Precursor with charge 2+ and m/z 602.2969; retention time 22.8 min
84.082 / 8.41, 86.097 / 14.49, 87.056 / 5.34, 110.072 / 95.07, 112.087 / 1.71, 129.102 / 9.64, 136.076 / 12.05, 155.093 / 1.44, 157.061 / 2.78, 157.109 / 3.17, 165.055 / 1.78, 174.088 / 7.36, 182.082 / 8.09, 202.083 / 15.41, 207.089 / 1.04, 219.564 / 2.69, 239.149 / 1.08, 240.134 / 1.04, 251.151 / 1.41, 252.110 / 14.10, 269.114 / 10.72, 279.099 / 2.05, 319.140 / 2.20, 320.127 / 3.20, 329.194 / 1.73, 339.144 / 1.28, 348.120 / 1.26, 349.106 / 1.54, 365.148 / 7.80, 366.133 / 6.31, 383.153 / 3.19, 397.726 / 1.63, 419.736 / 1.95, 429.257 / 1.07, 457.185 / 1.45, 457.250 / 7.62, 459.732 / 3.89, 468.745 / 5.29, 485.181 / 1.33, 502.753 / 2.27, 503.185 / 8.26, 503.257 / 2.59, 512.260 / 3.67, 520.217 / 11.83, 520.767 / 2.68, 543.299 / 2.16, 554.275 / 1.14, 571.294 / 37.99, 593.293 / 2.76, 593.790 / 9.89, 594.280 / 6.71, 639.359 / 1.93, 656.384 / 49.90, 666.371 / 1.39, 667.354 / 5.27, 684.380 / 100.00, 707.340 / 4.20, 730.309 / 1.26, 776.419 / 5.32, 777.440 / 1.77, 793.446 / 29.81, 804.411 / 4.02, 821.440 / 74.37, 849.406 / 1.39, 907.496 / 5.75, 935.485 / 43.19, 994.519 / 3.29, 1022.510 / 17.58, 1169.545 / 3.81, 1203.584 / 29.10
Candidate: RTAQNLHNSY [99%]
Calculated mass: 1202.5792 Da
Cleavages seen: 7 of 9
Precursor neutral mass: 1202.579 Da
Peak identities: 86.097 [L/I immonium] | 87.056 [N immonium] | 110.072 [H immonium] | 112.087 [R-NH3 immonium] | 136.076 [Y immonium] | 174.088 [NS-CO internal] | 182.082 [y1+] | 202.083 [NS internal] | 251.151 [LH internal] | 252.110 [HN internal] | 269.114 [y2+] | 329.194 [b3+] | 339.144 [HNS internal] | 365.148 [y3-H2O+] | 366.133 [y3-NH3+] | 383.153 [y3+] | 429.257 [a4+] | 457.250 [b4+] | 459.732 [b8-NH3++] | 502.753 [b9-H2O++] | 503.185 [y4-NH3+] | 503.257 [b9-H2O++ iso1] | 520.217 [y4+] | 543.299 [a5+] | 554.275 [b5-NH3+] | 571.294 [b5+] | 593.293 [p-H2O++] | 593.790 [p-NH3++] | 656.384 [a6+] | 666.371 [b6-H2O+] | 667.354 [b6-NH3+] | 684.380 [b6+] | 730.309 [y6-NH3+] | 793.446 [a7+] | 804.411 [b7-NH3+] | 821.440 [b7+] | 935.485 [b8+] | 994.519 [a9+] | 1022.510 [b9+] | 1203.584 [p+]

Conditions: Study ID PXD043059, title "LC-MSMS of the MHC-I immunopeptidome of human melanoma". The sample derives from Homo sapiens. Recorded for this sample: extract: MHC class I immunoprecipitated peptides. No protease digestion was performed before the peptides were measured. Instrument for these spectra: orbitrap.